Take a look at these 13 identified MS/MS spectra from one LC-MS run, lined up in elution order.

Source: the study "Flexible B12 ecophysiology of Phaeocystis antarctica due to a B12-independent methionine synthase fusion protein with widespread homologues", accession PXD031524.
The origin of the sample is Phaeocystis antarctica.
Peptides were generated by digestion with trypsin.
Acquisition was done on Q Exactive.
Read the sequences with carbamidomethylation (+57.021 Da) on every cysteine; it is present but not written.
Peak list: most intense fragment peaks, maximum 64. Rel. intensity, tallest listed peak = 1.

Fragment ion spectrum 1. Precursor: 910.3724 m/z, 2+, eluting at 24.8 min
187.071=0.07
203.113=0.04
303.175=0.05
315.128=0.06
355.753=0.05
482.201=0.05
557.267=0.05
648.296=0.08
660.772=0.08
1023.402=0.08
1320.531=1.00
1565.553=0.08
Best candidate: GEAGGQPAEDEMSEEQR
Confidence: probable
Formula: C70H110N22O33S
Matched peaks: 187.071 b2, 303.175 y2, 315.128 b4, 482.201 b6-H2O, 648.296 y5, 660.772 y11^2, 1023.402 y8, 1320.531 y11

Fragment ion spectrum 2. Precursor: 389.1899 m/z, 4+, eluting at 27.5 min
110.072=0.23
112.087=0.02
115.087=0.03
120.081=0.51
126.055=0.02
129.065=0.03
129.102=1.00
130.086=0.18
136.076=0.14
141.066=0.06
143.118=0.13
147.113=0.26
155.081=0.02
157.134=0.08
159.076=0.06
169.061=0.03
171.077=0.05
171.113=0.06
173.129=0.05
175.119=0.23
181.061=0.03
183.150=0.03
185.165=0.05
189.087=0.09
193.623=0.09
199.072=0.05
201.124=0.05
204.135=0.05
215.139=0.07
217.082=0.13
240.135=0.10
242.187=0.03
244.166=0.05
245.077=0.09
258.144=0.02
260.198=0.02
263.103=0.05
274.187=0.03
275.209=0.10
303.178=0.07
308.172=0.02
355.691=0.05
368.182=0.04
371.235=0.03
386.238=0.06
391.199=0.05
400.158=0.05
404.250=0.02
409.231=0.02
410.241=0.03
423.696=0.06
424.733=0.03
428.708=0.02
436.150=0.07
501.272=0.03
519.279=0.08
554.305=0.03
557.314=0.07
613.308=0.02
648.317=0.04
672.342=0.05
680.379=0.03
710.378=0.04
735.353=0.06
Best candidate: EGLKFDESEDEKK
Confidence: confident
Formula: C66H104N16O27
Matched peaks: 120.081 imm F, 129.102 y1-H2O, 130.086 y1-NH3, 147.113 y1, 159.076 a2, 169.061 b2-H2O, 193.623 y3-H2O^2, 275.209 y2, 368.182 y6^2, 386.238 y3-H2O, 391.199 int. KFD, 404.250 y3, 410.241 b4-H2O, 423.696 y7-H2O^2, 501.272 y4-H2O, 519.279 y4, 557.314 b5-H2O, 648.317 y5, 672.342 b6-H2O, 735.353 y6

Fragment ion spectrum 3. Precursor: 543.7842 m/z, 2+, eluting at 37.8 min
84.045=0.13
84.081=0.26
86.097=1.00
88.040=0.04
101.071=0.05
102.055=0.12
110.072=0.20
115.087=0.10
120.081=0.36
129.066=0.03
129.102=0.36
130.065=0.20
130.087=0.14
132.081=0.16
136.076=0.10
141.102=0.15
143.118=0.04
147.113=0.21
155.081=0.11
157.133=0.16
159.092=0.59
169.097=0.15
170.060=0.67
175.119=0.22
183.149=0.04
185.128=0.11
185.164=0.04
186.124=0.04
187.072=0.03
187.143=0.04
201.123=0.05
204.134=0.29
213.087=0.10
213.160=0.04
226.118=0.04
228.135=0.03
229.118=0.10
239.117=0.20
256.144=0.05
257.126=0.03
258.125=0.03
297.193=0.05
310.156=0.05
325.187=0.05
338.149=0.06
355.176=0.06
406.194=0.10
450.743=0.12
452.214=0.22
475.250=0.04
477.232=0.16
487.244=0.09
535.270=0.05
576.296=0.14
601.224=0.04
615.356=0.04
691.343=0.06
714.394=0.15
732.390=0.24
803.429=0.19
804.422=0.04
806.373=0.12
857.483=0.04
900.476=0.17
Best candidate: WPAGVVASDGK
Confidence: confident
Formula: C49H75N13O15
Matched peaks: 84.081 imm K-NH3, 88.040 imm D, 129.102 y1-H2O, 130.087 y1-NH3, 147.113 y1, 159.092 imm W, 186.124 y2-H2O, 204.134 y2, 226.118 int. PAG, 228.135 int. AGV, 239.117 y5^2, 256.144 a2, 325.187 int. PAGV, 355.176 b3, 406.194 y4, 450.743 y10^2, 477.232 y5, 535.270 prec-NH3^2, 576.296 y6, 732.390 y8, 803.429 y9, 900.476 y10

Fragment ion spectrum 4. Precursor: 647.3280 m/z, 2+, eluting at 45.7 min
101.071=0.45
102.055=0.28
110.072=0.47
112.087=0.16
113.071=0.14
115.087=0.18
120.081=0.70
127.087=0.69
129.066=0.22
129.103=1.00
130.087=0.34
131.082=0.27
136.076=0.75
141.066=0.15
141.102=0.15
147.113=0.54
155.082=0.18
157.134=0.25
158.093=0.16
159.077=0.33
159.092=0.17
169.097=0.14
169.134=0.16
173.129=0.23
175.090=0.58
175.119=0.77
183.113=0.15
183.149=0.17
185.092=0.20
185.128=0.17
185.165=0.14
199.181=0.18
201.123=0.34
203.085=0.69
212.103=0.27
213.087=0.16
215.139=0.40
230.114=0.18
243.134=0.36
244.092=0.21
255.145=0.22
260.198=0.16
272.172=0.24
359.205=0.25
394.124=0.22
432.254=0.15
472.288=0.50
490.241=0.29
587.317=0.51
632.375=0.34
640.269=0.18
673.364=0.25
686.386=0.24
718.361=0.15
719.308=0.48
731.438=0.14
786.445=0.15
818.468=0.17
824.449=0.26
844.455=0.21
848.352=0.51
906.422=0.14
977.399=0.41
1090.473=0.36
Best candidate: GVGDM[+15.9949]SVSLGLSR
Confidence: probable
Formula: C52H92N16O20S
Matched peaks: 112.087 imm R-NH3, 129.103 a2, 158.093 y1-NH3, 175.119 y1, 432.254 y4, 632.375 y6, 731.438 y7, 818.468 y8

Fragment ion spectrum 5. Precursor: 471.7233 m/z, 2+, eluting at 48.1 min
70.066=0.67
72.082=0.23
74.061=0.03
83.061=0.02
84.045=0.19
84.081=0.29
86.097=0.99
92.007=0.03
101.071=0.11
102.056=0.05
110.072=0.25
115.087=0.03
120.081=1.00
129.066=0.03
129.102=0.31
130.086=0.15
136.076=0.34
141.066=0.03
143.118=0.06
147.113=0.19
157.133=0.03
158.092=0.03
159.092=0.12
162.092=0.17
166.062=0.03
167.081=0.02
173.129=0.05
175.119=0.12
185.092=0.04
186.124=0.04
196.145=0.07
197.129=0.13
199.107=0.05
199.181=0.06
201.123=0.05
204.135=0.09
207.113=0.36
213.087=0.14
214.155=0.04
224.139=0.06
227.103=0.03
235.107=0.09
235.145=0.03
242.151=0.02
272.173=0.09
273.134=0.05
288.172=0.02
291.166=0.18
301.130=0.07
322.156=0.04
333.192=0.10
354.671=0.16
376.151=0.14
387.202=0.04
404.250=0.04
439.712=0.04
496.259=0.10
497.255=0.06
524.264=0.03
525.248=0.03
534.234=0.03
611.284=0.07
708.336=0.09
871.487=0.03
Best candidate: FSPDYWK
Confidence: confident
Formula: C47H59N9O12
Matched peaks: 70.066 imm P, 84.081 imm K-NH3, 120.081 imm F, 129.102 y1-H2O, 130.086 y1-NH3, 136.076 imm Y, 147.113 y1, 159.092 imm W, 167.081 int. SP-H2O, 185.092 int. SP, 207.113 a2, 213.087 int. PD, 235.107 b2, 333.192 y2, 354.671 y5^2, 376.151 int. PDY, 496.259 y3, 611.284 y4, 708.336 y5

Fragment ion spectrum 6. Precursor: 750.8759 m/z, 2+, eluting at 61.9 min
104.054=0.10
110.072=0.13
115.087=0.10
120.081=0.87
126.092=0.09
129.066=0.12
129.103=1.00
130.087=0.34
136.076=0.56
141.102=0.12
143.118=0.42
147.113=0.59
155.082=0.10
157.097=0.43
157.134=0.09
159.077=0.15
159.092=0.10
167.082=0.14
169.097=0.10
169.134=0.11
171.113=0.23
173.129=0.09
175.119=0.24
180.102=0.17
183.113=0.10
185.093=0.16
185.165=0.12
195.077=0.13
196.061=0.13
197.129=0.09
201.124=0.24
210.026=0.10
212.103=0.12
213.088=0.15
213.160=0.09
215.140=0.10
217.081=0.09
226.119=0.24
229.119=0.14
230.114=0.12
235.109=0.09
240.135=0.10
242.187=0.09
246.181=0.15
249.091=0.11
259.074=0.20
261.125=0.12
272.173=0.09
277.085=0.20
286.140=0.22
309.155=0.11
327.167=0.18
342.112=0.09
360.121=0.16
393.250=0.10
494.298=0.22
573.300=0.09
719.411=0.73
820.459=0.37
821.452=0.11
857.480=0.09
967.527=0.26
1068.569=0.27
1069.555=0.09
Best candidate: GVEM[+15.9949]TFTPQTFVK
Confidence: confident
Formula: C68H105N15O21S
Matched peaks: 104.054 imm M, 120.081 imm F, 129.103 a2, 130.087 y1-NH3, 147.113 y1, 157.097 b2, 201.124 int. VE-CO, 212.103 int. QT-H2O, 226.119 int. PQ, 229.119 int. VE, 230.114 int. QT, 246.181 y2, 249.091 int. M[+15.9949]T, 259.074 int. EM[+15.9949]-H2O, 277.085 int. EM[+15.9949], 286.140 b3, 309.155 int. TPQ-H2O, 327.167 int. TPQ, 393.250 y3, 494.298 y4, 573.300 int. PQTFV, 719.411 y6, 820.459 y7, 967.527 y8, 1068.569 y9

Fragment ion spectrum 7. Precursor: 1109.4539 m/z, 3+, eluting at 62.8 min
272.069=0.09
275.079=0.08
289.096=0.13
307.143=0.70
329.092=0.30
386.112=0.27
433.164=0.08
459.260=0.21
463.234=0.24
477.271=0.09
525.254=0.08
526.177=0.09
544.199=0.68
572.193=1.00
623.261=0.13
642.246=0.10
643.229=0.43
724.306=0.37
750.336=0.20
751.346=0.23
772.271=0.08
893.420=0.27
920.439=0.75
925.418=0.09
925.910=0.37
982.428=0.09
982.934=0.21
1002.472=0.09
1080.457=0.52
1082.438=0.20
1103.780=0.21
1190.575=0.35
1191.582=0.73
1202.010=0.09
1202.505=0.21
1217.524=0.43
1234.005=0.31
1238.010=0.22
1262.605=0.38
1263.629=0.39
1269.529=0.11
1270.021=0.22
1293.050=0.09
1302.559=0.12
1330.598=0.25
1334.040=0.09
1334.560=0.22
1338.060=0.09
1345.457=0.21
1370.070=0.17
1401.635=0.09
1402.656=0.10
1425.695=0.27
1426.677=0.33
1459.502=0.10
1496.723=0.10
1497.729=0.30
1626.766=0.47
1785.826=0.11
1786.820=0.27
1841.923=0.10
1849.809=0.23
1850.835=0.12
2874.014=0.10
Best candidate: QCGGWAEAGGCNDNPGFM[+15.9949]ALHCPVTCGVCK
Confidence: confident
Formula: C135H204N42O45S6
Matched peaks: 272.069 b2-NH3, 275.079 int. CN, 289.096 b2, 307.143 y2, 329.092 b3-NH3, 386.112 b4-NH3, 463.234 y4, 572.193 b5-NH3, 623.261 y5, 642.246 b6-H2O, 643.229 b6-NH3, 724.306 y6, 772.271 b7-NH3, 920.439 y8, 925.418 y16^2, 982.428 y17^2, 1080.457 y9, 1103.780 prec-NH3^3, 1202.010 y22-CH4SO^2, 1202.505 y22-CH4SO^2+i, 1217.524 y10, 1234.005 y22^2, 1269.529 y23^2, 1270.021 y23^2+i, 1330.598 y11, 1334.040 y24^2, 1345.457 b13-H2O, 1401.635 y12, 1459.502 b14-H2O, 1785.826 y16-CH4SO, 1849.809 y16

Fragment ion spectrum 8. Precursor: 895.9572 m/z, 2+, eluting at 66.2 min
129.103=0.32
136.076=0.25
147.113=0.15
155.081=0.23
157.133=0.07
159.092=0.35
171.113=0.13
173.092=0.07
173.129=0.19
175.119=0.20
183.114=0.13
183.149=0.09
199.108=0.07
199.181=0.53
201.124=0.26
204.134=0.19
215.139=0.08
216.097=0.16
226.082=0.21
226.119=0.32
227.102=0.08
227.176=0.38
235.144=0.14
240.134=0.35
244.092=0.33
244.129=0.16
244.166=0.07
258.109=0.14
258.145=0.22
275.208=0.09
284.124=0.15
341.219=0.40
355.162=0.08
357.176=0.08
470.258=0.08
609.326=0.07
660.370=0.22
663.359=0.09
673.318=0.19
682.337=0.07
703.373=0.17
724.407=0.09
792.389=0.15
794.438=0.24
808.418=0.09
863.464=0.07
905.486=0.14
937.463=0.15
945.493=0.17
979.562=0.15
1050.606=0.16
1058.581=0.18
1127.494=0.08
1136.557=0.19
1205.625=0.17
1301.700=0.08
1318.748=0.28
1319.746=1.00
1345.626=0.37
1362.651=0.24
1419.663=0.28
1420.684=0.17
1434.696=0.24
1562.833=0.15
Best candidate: ATAINDSGGVIEGAGVFGR
Confidence: confident
Formula: C76H123N23O27
Matched peaks: 155.081 b2-H2O, 173.092 b2, 175.119 y1, 226.119 b3-H2O, 244.129 b3, 663.359 y7, 673.318 b7, 792.389 y8, 905.486 y9, 1205.625 y13, 1434.696 y15
Further peaks fit a co-eluting peptide: VTGLGPEAQEAQEYLGK (2+, m/z 895.45): 147.113 y1, 201.124 b2, 204.134 y2, 258.145 b3, 609.326 y5, 808.418 y7, 937.463 y8, 1136.557 y10, 1362.651 y12

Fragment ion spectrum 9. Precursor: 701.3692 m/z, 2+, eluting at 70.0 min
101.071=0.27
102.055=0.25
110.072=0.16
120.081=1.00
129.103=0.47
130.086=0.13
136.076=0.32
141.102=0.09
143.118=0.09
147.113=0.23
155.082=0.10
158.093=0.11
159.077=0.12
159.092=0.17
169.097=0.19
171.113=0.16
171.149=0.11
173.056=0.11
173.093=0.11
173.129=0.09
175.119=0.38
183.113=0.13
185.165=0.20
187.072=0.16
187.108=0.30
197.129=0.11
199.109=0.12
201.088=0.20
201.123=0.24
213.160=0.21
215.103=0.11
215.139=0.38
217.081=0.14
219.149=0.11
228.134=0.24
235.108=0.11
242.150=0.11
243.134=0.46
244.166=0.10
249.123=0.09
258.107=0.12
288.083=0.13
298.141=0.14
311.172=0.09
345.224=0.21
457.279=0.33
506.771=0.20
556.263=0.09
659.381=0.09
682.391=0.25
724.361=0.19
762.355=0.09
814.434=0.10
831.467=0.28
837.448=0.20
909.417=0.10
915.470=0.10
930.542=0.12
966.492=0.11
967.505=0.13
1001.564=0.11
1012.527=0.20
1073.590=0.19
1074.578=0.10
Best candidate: DVGEAVTAAVLSNR
Confidence: probable
Formula: C58H100N18O22
Matched peaks: 102.055 imm E, 158.093 y1-NH3, 175.119 y1, 187.108 a2, 215.103 b2, 659.381 y6, 814.434 y8-NH3, 831.467 y8, 930.542 y9, 1001.564 y10

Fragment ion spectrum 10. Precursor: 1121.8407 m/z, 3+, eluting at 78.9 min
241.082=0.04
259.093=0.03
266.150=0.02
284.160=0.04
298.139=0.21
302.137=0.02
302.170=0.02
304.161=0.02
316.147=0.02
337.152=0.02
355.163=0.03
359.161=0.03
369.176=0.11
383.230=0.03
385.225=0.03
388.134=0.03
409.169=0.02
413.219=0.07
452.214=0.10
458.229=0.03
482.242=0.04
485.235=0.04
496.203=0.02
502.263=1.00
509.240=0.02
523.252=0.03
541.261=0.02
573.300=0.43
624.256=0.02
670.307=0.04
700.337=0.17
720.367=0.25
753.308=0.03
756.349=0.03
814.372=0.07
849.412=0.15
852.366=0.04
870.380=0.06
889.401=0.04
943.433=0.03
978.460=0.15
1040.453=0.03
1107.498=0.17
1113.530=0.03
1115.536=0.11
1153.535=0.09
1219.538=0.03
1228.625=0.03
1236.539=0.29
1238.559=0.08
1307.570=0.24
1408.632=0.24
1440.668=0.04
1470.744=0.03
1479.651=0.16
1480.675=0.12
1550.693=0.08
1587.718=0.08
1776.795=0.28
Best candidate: TISVEDEGGPPAFSAEPEAATAEEEEFAPTER
Confidence: confident
Formula: C144H215N35O58
Matched peaks: 241.082 int. EE-H2O, 259.093 int. EE, 266.150 int. PPA, 284.160 b3-H2O, 298.139 int. AEP, 302.137 int. TAE, 302.170 b3, 304.161 y2, 369.176 int. PEAA, 383.230 b4-H2O, 388.134 int. EEE, 413.219 int. PPAF, 485.235 y4-NH3, 502.263 y4, 541.261 int. PEAATA, 573.300 y5, 720.367 y6, 756.349 b7-H2O, 849.412 y7, 870.380 b9-H2O, 978.460 y8, 1107.498 y9, 1153.535 b12, 1236.539 y10, 1238.559 y23^2, 1307.570 y11, 1408.632 y12, 1440.668 b15-H2O, 1479.651 y13, 1550.693 y14, 1587.718 b16, 1776.795 y16

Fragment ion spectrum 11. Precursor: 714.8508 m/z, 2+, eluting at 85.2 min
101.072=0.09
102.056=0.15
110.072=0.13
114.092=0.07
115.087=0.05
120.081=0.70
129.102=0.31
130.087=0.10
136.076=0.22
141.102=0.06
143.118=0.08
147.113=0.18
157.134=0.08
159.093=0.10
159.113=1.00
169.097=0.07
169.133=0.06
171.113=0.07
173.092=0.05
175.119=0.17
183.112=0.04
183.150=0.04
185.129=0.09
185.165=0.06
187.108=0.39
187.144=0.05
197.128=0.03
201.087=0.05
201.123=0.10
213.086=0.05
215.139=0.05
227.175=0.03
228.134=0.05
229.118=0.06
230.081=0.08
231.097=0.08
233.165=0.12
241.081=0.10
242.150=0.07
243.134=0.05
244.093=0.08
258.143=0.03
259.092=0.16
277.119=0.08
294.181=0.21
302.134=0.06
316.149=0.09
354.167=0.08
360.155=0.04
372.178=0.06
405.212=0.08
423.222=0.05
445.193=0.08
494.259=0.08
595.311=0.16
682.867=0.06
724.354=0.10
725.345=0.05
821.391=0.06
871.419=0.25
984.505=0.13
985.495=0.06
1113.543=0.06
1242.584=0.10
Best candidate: SVEELFETAEFK
Confidence: confident
Formula: C65H97N13O23
Matched peaks: 102.056 imm E, 120.081 imm F, 129.102 y1-H2O, 130.087 y1-NH3, 147.113 y1, 159.113 a2, 169.097 b2-H2O, 173.092 int. TA, 187.108 b2, 201.087 int. AE, 201.123 int. VE-CO, 213.086 int. ET-H2O, 215.139 int. EL-CO, 229.118 int. VE, 231.097 int. ET, 241.081 int. EE-H2O, 243.134 int. EL, 259.092 int. EE, 277.119 int. FE, 294.181 y2, 302.134 int. ETA, 316.149 b3, 354.167 y6-NH3^2, 372.178 int. EEL, 405.212 y3-H2O, 423.222 y3, 445.193 b4, 494.259 y4, 595.311 y5, 724.354 y6, 871.419 y7, 984.505 y8, 1113.543 y9, 1242.584 y10

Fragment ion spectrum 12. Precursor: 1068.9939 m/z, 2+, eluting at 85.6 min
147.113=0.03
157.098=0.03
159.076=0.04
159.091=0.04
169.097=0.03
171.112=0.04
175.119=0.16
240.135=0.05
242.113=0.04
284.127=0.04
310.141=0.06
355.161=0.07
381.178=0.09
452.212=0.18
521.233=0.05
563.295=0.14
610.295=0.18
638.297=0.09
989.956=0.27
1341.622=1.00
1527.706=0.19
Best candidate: ASPPDAAWPAFEYGNPGSFR
Confidence: probable
Formula: C99H133N25O29
Matched peaks: 159.076 b2, 159.091 imm W, 169.097 int. PA, 175.119 y1, 242.113 int. PGS, 310.141 int. PPD, 355.161 int. PDAA, 381.178 int. PPDA, 452.212 int. PPDAA, 521.233 b6-H2O, 563.295 y5, 638.297 int. PPDAAW, 989.956 y18^2, 1341.622 y12, 1527.706 y13

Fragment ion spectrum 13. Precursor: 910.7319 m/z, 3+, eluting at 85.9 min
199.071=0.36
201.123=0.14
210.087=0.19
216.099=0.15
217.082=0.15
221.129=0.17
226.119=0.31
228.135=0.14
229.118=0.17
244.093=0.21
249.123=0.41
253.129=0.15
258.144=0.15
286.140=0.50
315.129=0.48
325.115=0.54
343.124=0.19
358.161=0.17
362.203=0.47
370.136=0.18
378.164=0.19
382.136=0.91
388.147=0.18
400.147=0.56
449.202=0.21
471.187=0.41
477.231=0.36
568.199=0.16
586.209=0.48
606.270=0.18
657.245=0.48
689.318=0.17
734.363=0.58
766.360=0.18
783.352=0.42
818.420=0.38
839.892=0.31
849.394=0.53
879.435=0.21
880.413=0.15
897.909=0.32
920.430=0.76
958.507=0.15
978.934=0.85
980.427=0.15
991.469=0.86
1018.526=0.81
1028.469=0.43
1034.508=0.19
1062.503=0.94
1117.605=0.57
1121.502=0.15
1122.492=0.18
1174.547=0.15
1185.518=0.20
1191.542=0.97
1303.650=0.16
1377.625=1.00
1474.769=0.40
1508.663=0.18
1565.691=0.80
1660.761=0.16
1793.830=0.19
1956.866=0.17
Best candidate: ESGSGADAVYDLGMWEAAADKEDSQK
Confidence: confident
Formula: C114H172N30O46S
Matched peaks: 199.071 b2-H2O, 201.123 int. DL-CO, 216.099 int. SQ, 217.082 b2, 229.118 int. DL, 244.093 int. GAD, 258.144 y2-NH3, 286.140 int. DAV, 315.129 int. GADA, 343.124 b4-H2O, 362.203 y3, 378.164 int. VYD, 400.147 b5-H2O, 449.202 int. DAVY, 471.187 b6-H2O, 477.231 y4, 586.209 b7-H2O, 606.270 y5, 657.245 b8-H2O, 689.318 y12^2, 734.363 y6, 783.352 y14^2, 839.892 y15^2, 849.394 y7, 920.430 y8, 978.934 y17^2, 991.469 y9, 1028.469 y18^2, 1062.503 y10, 1121.502 y20^2, 1185.518 y22^2, 1191.542 y11, 1377.625 y12, 1508.663 y13, 1565.691 y14, 1660.761 y15-H2O, 1956.866 y17